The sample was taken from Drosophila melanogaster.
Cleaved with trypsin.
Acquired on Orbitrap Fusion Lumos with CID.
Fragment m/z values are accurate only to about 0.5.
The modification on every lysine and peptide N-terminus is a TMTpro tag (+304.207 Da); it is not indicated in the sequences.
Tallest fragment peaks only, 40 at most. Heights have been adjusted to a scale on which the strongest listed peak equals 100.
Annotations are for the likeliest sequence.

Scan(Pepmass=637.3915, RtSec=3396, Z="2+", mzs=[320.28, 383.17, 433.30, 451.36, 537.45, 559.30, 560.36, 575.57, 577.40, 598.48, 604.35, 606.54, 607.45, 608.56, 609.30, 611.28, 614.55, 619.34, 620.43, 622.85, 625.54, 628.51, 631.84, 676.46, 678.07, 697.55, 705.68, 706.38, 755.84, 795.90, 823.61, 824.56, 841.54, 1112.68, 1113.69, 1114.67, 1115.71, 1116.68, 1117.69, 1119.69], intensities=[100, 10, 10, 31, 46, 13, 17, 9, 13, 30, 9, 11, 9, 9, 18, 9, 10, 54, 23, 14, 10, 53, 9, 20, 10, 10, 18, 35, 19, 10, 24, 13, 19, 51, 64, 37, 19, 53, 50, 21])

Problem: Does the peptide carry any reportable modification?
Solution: No, nothing to report.

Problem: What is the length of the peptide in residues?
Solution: The peptide has 7 residues.

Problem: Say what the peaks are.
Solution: 433.30 is b2 | 451.36 is y1 | 559.30 is b4-18 | 577.40 is b4 | 598.48 is y2 | 628.51 is parent-18^2+ | 676.46 is b5 | 697.55 is y3 | 823.61 is b6 | 841.54 is y5

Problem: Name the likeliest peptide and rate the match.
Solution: GAGSVFK
Posterior probability: 90%
Other candidates: none found